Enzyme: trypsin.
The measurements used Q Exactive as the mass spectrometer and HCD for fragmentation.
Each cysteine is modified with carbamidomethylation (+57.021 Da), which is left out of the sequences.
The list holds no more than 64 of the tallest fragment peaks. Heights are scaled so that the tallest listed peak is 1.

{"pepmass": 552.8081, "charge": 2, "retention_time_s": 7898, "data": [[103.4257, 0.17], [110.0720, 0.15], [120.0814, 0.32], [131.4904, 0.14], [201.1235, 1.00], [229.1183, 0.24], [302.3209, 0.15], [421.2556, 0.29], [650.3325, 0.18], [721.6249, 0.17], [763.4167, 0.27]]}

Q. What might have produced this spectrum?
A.
* DLILNDFVR (prob. 0.99)

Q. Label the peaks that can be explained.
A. imm. F (120.0814); a_2 (201.1235); b_2 (229.1183); y_3 (421.2556); y_5 (650.3325); y_6 (763.4167)

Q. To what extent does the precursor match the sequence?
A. Since the calculated m/z is 552.8060, the error works out to +3.7 ppm.

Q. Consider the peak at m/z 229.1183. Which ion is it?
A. The peak at m/z 229.1183 comes from b_2, that is, the first 2 residues (DL), charge 1+.

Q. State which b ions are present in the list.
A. b2.